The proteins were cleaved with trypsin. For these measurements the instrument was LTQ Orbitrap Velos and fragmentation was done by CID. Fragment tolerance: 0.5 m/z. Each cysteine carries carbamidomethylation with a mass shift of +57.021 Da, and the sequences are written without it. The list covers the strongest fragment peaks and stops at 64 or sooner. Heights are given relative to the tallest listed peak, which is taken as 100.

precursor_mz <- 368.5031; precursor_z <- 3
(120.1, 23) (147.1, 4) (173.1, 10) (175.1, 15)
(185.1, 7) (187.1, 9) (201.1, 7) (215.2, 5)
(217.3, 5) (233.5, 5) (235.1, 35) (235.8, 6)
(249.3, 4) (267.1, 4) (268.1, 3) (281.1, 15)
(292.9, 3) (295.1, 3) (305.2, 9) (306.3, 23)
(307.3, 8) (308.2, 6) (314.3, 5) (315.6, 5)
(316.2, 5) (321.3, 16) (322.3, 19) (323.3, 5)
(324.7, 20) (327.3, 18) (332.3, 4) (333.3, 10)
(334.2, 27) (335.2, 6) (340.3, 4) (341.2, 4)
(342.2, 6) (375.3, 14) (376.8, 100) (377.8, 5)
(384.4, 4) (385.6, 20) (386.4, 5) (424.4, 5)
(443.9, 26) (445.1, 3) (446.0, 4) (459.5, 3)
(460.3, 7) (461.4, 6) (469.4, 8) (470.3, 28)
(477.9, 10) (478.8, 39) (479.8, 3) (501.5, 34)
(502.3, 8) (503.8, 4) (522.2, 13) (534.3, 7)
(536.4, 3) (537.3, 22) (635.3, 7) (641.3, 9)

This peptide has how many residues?
It has 8 residues.

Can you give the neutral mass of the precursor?
1102.487 Da. Working: subtract the proton mass 1.00728 from the m/z, then multiply by 3.

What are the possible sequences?
FWEGDFHR[Label:13C(6)15N(4)] (almost certain)

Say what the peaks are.
185.1 is y1 +R[Label:13C(6)15N(4)]; 322.3 is y2 +H; 469.4 is y3 +F; 235.1 is y3(2+); 641.3 is y5 +GD; 321.3 is y5(2+); 478.8 is y7(2+) +WE; 334.2 is b2 +FW; 635.3 is b5 +EGD; 305.2 is y2-17; 376.8 is y6-18(2+); 316.2 is b2-18; 306.3 is a2; 120.1 is imm(F)

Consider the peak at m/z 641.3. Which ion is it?
The ion y5 gives the peak at m/z 641.3; it corresponds to the last 5 residues (GDFHR), charge 1+.

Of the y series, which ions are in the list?
y1, y2, y3, y5 and y7.

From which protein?
Cysteine--tRNA ligase, cytoplasmic (CARS1, P49589), residues 218 to 225.

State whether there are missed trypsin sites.
None were missed.